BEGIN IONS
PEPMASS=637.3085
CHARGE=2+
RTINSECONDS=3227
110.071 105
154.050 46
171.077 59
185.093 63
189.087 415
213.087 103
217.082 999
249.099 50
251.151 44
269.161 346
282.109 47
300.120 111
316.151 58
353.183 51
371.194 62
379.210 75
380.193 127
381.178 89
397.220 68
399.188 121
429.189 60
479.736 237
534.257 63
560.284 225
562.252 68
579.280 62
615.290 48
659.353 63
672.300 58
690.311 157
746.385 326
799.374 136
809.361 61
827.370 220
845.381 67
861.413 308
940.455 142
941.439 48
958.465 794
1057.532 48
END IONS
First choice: SEVPDSVYQHL
Probability: 99%
Modifications: none
Molecular formula: C56H84N14O20
Error: +3.0 ppm
Share of listed intensity explained: 83%
Order not shown by the fragments: S1-E2, H10-L11
Matched peaks:
H immonium	110.07
internal-PD-CO	185.09
a2	189.09
internal-PD	213.09
b2	217.08
y2-H2O	251.15
y2	269.16
internal-PDS-H2O	282.11
internal-PDS	300.12
b3	316.15
y3-H2O	379.21
y3-NH3	380.19
y3	397.22
internal-VPDS	399.19
internal-YQH	429.19
y8²⁺	479.74
y4	560.28
internal-PDSVY	562.25
y5	659.35
internal-PDSVYQ	690.31
y6	746.39
y7	861.41
y8-H2O	940.46
y8-NH3	941.44
y8	958.47
y9	1057.53

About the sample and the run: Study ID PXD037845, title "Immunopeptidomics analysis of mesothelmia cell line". Origin (species): Homo sapiens. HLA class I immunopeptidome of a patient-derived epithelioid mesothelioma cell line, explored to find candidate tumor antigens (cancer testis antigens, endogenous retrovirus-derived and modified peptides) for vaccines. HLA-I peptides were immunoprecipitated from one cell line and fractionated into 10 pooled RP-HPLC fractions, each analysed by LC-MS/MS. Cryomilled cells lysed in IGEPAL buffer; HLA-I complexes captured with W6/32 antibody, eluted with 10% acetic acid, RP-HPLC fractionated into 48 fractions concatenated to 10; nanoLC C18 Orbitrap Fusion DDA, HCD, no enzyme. Digestion: none; peptides measured without protease treatment. Measured on Orbitrap Fusion.